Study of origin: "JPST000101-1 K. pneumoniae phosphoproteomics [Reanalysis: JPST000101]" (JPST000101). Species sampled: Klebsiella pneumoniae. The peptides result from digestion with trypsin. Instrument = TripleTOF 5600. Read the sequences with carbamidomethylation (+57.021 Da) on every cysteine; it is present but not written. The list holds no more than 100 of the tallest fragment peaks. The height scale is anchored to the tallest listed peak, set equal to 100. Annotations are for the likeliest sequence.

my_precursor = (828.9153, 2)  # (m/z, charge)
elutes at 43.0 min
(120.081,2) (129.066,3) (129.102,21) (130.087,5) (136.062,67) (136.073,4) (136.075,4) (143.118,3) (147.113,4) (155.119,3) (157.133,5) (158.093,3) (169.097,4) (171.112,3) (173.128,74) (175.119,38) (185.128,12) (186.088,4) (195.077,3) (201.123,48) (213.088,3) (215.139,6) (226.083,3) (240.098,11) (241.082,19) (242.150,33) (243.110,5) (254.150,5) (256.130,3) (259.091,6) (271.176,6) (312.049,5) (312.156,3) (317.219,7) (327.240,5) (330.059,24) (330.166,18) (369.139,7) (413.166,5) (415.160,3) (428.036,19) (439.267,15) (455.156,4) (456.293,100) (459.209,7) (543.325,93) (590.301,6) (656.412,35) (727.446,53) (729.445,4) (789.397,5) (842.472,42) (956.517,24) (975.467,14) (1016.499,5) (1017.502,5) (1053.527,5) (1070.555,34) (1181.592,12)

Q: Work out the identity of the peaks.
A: 157.133 is int(AL-CO) | 158.093 is y1-NH3 | 169.097 is int(PA) | 173.128 is a2 | 175.119 is y1 | 185.128 is int(AL) | 201.123 is b2 | 241.082 is int(EE-H2O) | 243.110 is int(QN) | 256.130 is int(SPA) | 259.091 is int(EE) | 271.176 is y2-NH3 | 312.156 is b3-H2O | 330.166 is b3 | 415.160 is int(NNDA) | 439.267 is y4-NH3 | 456.293 is y4 | 459.209 is b4 | 543.325 is y5 | 656.412 is y6 | 727.446 is y7 | 842.472 is y8 | 956.517 is y9 | 1053.527 is y10-NH3 | 1070.555 is y10 | 1181.592 is y11-NH3

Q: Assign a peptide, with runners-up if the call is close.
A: SLEEQNNDALSPAIR
Probability: 99%

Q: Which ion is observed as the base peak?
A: m/z 456.293 represents y4, namely the last 4 residues (PAIR), charge 1+.

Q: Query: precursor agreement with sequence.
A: Error in ppm: +2.8 (calculated m/z 828.9130).

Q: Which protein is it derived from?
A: Dihydrolipoyllysine-residue succinyltransferase component of 2-oxoglutarate dehydrogenase complex (odhB, A0AAW9UUF2), residues 105 to 119 (shared; other genes: 2).